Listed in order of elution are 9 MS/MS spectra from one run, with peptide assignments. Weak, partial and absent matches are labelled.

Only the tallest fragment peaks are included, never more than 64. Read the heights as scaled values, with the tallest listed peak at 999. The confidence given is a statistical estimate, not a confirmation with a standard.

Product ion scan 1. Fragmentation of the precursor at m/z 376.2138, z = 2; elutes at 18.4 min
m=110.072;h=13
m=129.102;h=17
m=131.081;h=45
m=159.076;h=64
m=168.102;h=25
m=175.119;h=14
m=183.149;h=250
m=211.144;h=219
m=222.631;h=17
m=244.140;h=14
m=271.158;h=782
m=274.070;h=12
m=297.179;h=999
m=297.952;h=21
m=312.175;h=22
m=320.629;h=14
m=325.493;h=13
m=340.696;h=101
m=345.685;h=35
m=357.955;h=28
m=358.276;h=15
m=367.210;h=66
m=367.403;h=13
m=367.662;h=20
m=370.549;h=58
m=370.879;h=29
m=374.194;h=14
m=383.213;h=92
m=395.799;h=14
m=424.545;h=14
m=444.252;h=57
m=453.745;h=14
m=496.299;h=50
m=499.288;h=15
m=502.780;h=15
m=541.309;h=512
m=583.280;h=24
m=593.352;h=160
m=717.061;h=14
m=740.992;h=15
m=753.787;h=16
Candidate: ASPLAHR
Confidence: 99%
Also possible: -
Formula: C32H54N12O9
Mass error: -0.8 ppm
Explained intensity: 53%
Ion assignments:
y5++ 297.179
internal-PL-CO 183.149
internal-PL 211.144
y5 593.352
y6++ 340.696
y3 383.213
prec-H2O++ 367.210
b2 159.076
y4 496.299
a2 131.081
y2 312.175
y1 175.119
immonium H 110.072

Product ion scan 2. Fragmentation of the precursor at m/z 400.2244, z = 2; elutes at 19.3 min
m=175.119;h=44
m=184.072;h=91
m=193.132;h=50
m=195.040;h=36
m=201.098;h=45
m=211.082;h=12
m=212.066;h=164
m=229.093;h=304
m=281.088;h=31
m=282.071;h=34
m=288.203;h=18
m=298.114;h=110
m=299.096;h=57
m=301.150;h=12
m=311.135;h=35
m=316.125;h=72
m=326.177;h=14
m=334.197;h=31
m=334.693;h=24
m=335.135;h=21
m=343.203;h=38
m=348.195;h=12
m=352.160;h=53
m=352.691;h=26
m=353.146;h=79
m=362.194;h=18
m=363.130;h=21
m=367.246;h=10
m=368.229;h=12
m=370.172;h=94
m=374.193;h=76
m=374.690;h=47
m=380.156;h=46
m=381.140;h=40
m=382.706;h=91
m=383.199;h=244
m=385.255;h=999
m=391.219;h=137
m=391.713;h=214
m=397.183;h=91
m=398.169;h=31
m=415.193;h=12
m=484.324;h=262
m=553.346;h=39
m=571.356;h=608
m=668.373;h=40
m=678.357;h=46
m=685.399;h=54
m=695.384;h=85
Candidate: NNSVPLR
Confidence: 99%
Also possible: -
Formula: C33H58N12O11
Mass error: -0.7 ppm
Explained intensity: 73%
Ion assignments:
y3 385.255
y5 571.356
b2 229.093
y4 484.324
prec-NH3++ 391.713
b2-NH3 212.066
prec-H2O++ 391.219
b3-H2O 298.114
b4-H2O 397.183
b3 316.125
b3-NH3 299.096
y6 685.399
a2 201.098
y1 175.119
y6-NH3 668.373
y5-H2O 553.346
y6++ 343.203
y6-H2O++ 334.197
b4-NH3 398.169
y6-NH3++ 334.693
y2 288.203
b4 415.193
b2-H2O 211.082
internal-NSV 301.150
y3-NH3 368.229
y3-H2O 367.246

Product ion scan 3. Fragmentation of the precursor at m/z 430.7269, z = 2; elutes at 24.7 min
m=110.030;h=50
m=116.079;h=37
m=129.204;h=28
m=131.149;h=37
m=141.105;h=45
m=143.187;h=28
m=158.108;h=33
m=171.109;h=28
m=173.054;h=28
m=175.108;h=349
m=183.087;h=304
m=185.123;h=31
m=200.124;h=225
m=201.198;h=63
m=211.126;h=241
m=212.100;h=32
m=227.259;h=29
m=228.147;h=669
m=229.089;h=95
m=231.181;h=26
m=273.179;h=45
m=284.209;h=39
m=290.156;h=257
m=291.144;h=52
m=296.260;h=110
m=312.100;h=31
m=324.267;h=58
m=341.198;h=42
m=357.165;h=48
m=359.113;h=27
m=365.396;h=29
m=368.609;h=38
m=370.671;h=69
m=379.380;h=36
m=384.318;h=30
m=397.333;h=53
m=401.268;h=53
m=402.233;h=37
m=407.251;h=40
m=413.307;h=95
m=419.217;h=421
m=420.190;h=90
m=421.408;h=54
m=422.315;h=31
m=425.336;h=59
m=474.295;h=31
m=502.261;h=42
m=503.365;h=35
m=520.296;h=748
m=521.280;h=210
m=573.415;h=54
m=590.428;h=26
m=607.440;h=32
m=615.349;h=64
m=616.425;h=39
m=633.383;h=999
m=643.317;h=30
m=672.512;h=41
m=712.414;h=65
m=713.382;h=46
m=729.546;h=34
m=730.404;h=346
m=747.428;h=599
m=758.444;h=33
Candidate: LNLTEDR
Confidence: 60%
Also possible: -
Ion assignments: none made

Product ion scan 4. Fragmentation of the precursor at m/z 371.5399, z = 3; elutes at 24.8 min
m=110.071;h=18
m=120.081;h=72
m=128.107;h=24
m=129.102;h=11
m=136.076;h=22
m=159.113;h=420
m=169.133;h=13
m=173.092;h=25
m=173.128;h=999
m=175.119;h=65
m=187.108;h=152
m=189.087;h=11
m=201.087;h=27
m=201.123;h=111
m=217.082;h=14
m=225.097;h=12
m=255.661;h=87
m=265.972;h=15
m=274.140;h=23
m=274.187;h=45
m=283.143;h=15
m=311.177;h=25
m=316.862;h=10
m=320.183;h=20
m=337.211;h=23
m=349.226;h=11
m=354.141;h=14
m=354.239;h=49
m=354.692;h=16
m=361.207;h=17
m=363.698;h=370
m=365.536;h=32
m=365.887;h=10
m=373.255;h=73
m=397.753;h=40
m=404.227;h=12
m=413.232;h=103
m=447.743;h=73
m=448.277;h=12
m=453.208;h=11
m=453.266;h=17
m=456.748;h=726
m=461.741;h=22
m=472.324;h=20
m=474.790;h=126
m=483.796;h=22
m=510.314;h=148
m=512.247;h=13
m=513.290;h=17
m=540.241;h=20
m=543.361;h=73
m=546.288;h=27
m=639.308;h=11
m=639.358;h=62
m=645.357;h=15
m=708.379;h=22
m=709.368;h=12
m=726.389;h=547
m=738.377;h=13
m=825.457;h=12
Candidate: SISVSEHVVR
Confidence: 99%
Also possible: -
Formula: C47H81N15O16
Mass error: -0.6 ppm
Explained intensity: 84%
Ion assignments:
a2 173.128
y8++ 456.748
y6 726.389
internal-SV-CO 159.113
y6++ 363.698
internal-SV 187.108
y4 510.314
b2 201.123
y7++ 413.232
y4++ 255.661
y3 373.255
y8-H2O++ 447.743
y1 175.119
y5 639.358
y2 274.187
prec-H2O+++ 365.536
y5-H2O++ 311.177
internal-SVS 274.140
y6-H2O 708.379
y5++ 320.183
immonium H 110.071
y9++ 513.290
y6-H2O++ 354.692
internal-SE 217.082
internal-SEH 354.141
y7 825.457
y7-H2O++ 404.227
y6-NH3 709.368
internal-SE-CO 189.087
internal-VSEH 453.208

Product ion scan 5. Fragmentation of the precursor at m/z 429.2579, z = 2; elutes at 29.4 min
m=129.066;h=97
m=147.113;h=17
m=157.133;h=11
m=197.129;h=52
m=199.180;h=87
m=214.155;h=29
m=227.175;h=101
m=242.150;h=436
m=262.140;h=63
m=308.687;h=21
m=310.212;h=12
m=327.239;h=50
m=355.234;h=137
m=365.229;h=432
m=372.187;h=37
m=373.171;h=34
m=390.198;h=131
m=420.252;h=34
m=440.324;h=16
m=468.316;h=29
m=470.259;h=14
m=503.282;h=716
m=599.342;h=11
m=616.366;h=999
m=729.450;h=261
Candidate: GAILLQDK
Confidence: 99%
Also possible: -
Formula: C38H68N10O12
Mass error: -0.7 ppm
Explained intensity: 98%
Ion assignments:
y5 616.366
y4 503.282
b3 242.150
y6++ 365.229
y6 729.450
b4 355.234
y3 390.198
internal-IL 227.175
b2 129.066
internal-IL-CO 199.180
y2 262.140
a4 327.239
y3-H2O 372.187
prec-H2O++ 420.252
y3-NH3 373.171
a3 214.155
b5 468.316
y5++ 308.687
y1 147.113
a5 440.324
internal-LLQD 470.259
y5-NH3 599.342

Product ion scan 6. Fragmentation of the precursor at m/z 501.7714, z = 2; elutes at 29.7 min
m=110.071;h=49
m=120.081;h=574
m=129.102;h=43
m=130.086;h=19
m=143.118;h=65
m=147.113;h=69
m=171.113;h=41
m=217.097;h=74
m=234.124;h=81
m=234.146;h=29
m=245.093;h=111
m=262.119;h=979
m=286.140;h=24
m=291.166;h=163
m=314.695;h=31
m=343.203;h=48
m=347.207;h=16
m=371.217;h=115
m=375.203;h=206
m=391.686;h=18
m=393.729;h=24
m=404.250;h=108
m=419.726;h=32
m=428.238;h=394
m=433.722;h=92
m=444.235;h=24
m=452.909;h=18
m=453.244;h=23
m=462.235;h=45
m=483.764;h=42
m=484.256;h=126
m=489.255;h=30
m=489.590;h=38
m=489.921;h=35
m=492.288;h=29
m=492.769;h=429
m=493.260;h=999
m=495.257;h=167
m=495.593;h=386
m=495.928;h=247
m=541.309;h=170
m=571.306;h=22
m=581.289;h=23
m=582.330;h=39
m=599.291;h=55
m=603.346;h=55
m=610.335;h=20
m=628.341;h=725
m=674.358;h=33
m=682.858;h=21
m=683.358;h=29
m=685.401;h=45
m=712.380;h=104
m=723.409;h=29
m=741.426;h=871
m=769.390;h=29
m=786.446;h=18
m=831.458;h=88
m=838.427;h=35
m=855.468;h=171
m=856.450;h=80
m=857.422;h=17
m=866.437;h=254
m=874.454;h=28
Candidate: FNLSHLGSK
Confidence: 99%
Also possible: -
Formula: C45H71N13O13
Mass error: -1.2 ppm
Explained intensity: 75%
Ion assignments:
prec-NH3++ 493.260
b2 262.119
y7 741.426
y6 628.341
immonium F 120.081
prec-H2O++ 492.769
y8++ 428.238
b3 375.203
y8 855.468
y5 541.309
y3 291.166
y7++ 371.217
b2-NH3 245.093
y4 404.250
b6 712.380
a2 234.124
y1 147.113
internal-LG-CO 143.118
b5 599.291
immonium H 110.071
b4 462.235
y1-H2O 129.102
internal-LG 171.113
b8-H2O 838.427
y8-NH3++ 419.726
y2 234.146
y7-H2O 723.409
b5-H2O 581.289
y6-H2O 610.335
y1-NH3 130.086
a3 347.207

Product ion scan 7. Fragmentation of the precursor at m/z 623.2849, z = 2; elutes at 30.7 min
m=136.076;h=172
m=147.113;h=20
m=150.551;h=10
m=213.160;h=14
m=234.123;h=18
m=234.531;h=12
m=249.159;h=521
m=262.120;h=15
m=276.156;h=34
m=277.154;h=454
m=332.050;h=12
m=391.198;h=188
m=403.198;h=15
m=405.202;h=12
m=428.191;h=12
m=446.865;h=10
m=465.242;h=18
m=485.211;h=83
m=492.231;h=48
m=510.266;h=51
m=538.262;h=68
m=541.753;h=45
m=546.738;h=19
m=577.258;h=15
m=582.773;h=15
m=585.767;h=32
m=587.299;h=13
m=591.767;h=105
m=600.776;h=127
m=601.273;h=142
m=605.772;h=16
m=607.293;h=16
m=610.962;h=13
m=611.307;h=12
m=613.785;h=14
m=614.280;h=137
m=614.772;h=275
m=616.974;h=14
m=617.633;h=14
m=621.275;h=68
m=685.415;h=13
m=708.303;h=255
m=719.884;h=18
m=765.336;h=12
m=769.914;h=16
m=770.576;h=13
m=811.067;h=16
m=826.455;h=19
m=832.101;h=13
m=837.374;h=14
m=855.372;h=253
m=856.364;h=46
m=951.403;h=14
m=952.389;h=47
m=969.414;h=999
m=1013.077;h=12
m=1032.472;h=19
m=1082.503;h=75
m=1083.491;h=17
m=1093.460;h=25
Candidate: YLNFSESEEK
Confidence: 99%
Also possible: -
Formula: C55H80N12O21
Mass error: -0.7 ppm
Explained intensity: 79%
Ion assignments:
y8 969.414
a2 249.159
b2 277.154
prec-NH3++ 614.772
y6 708.303
y7 855.372
b3 391.198
immonium Y 136.076
prec-H2O++ 614.280
y8++ 485.211
y9 1082.503
b4 538.262
y5 621.275
y4 492.231
y9++ 541.753
y2 276.156
y1 147.113
internal-NF-CO 234.123
b5-H2O 607.293
internal-NF 262.120
y8-H2O 951.403
y3 405.202
y7++ 428.191

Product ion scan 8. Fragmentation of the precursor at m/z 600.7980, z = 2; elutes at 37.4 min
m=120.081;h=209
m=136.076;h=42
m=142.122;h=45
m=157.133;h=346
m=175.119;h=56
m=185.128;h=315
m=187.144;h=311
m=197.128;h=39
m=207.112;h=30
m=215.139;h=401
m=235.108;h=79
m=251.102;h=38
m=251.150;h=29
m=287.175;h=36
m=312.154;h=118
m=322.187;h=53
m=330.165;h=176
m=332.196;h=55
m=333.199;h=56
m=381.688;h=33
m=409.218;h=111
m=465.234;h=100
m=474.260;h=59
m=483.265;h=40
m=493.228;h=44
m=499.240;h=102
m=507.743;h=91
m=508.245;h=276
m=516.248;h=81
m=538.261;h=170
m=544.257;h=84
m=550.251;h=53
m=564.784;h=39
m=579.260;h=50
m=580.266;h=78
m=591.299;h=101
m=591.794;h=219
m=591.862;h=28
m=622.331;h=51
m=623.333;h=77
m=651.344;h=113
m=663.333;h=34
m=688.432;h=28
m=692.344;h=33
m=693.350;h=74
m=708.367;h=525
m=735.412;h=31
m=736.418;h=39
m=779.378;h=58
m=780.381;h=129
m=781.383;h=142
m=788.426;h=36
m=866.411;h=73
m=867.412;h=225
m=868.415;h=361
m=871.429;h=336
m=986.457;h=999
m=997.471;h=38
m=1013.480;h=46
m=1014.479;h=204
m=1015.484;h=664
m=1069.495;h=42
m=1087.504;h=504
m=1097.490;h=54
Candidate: ITDYGLESFR
Confidence: 99%
Also possible: -
Formula: C54H81N13O18
Mass error: -0.7 ppm
Explained intensity: 53%
Ion assignments:
y8 986.457
y6 708.367
y9 1087.504
b2 215.139
y7 871.429
a2 187.144
prec-H2O++ 591.794
immonium F 120.081
b3 330.165
y4 538.261
b3-H2O 312.154
y5 651.344
y3 409.218
a4 465.234
y9++ 544.257
internal-SF 235.108
y1 175.119
y2 322.187
b5 550.251
b4 493.228
immonium Y 136.076
y9-H2O 1069.495
b2-H2O 197.128
b6 663.333
internal-SF-CO 207.112

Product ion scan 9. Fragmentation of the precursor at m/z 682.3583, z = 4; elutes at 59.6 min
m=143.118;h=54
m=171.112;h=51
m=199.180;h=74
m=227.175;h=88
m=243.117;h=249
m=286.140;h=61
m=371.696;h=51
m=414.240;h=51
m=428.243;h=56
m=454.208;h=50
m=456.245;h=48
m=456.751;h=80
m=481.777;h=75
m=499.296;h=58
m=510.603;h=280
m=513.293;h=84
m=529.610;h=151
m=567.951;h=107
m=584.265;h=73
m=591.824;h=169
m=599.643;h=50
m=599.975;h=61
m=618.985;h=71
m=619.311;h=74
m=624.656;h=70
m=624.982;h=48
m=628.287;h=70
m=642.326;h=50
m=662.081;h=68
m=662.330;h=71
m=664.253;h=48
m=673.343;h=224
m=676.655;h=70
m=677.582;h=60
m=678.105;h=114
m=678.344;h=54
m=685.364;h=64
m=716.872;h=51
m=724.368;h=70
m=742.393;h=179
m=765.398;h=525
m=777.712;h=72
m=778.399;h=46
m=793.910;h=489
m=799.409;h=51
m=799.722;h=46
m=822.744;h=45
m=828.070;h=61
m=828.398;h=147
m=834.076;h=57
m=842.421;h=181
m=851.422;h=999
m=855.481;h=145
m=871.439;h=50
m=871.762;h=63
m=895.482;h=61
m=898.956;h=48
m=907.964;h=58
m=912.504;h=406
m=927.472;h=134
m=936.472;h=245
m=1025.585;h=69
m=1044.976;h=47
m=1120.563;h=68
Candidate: LLGLC[Carbamidomethyl]QGLGIDGPSYPVAHFLSHFK
Confidence: 90%
Also possible: -
Formula: C127H192N32O33S
Mass error: -0.3 ppm
Explained intensity: 69%
Ion assignments:
y15++ 851.422
y13++ 765.398
y14++ 793.910
b9 912.504
y13+++ 510.603
y17++ 936.472
y11++ 673.343
y15-H2O++ 842.421
b7 742.393
y10++ 591.824
y14+++ 529.610
b8 855.481
y17-H2O++ 927.472
prec-NH3++++ 678.105
y15+++ 567.951
b2 227.175
a2 199.180
y17+++ 624.656
b7-H2O 724.368
b10 1025.585
b6 685.364
internal-GID 286.140
b9-NH3 895.482
y16++ 907.964
y23+++ 834.076
internal-LG-CO 143.118
y12++ 716.872
internal-LG 171.112
y16-H2O++ 898.956

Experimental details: Fragmented by HCD. No biological sample was used; the peptides were synthesised.